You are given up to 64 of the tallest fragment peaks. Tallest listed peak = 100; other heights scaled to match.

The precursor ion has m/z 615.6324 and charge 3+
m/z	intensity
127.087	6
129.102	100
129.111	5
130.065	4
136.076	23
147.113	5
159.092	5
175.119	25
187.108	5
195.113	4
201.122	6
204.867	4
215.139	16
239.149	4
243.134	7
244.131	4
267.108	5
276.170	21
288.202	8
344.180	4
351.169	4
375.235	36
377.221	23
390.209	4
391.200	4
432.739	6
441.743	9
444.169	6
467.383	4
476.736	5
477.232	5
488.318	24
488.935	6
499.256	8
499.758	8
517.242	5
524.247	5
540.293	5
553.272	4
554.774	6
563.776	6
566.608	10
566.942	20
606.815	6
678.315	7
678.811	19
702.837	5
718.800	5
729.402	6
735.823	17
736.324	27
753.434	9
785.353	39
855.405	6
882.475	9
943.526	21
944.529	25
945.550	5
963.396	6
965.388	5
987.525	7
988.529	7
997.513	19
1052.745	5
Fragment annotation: [(175.12, "y1"), (276.17, "b2"), (288.20, "y2"), (351.17, "b6-H2O++"), (375.24, "b3"), (377.22, "y6++"), (432.74, "y7-H2O++"), (441.74, "y7++"), (444.17, "VDND internal"), (488.32, "y4"), (499.26, "y8++"), (499.76, "y8++ iso1"), (554.77, "y9-H2O++"), (563.78, "y9++"), (566.61, "y14+++"), (678.32, "y11++"), (735.82, "b12++"), (736.32, "b12++ iso1"), (753.43, "y6"), (785.35, "y13++"), (882.48, "y7"), (963.40, "b8"), (997.51, "y8")]
Ranked matches:
  FKVDNDEN[Deamidated]EHQLSLR (confidence 99%)
Theoretical neutral mass: 1843.8701 Da
Precursor error: +2.9 ppm
Share of listed intensity explained: 46%
Cleavages seen: 12 of 14
Organism: Homo sapiens

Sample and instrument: organism=Homo sapiens. Precursor fragmentation: HCD.